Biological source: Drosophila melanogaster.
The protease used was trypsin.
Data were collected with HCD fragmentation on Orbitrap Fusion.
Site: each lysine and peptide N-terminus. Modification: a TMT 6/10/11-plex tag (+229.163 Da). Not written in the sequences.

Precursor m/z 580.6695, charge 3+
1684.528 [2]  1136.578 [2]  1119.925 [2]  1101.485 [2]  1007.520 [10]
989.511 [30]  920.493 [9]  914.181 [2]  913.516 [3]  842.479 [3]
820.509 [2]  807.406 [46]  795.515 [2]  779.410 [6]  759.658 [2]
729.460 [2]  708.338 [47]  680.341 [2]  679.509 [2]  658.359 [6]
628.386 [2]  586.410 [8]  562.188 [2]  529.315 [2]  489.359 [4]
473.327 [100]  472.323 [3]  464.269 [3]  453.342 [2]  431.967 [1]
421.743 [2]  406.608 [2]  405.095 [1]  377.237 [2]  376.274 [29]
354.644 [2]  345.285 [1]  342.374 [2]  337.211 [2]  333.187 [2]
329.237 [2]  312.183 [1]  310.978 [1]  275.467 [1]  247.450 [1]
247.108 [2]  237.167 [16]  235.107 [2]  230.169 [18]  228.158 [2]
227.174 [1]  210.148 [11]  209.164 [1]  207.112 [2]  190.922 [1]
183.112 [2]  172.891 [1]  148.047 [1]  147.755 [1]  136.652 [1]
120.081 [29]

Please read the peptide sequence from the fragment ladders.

The precursor sits at m/z 580.6695 with charge 3+, so the neutral mass is 1738.987 Da.

y series (read from the C-terminus; start 19.018, water plus a proton):
y1 376.274: +357.256 = K(+229.16)
y2 473.327: +97.053 = P
y3 586.410: +113.083 = L/I
y5 820.509: +234.099 = a gap that could be A + Y, or F + S, or H + P
The gap from the last y ion to the whole peptide (MH+) is 919.48, which corresponds to a stretch that the mass alone does not identify

b ladder as read from the N-terminus, with a proton (1.007) as the base:
b1 377.237: +376.230 = F with the terminal +229.16
b2 464.269: +87.032 = S
b4 708.338: +244.069 = a gap that could be D + E, or M(+15.99) + P
b5 807.406: +99.068 = V
b6 920.493: +113.087 = L/I
b7 1007.520: +87.027 = S

b 1007.520 plus y 586.410 differs from the neutral mass plus two protons by 147.07 = F

The steps fix FS[gap 244.069]VLSFLPK, where a mass stands for residues that they leave open. I and L are not distinguished.

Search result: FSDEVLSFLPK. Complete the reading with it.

Gap 244.069 -> DE (244.070)
Peptide mass: 1738.991 Da (calculated).

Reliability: 0.99
Annotated peaks: 120.081 F immonium, 207.112 internal SF-CO, 230.169 whole tag, 235.107 internal SF, 237.167 y2++, 376.274 y1, 377.237 b1, 464.269 b2, 473.327 y2, 586.410 y3, 680.341 a4, 708.338 b4, 779.410 a5, 807.406 b5, 820.509 y5, 920.493 b6, 989.511 b7-H2O, 1007.520 b7, 1136.578 b8-H2O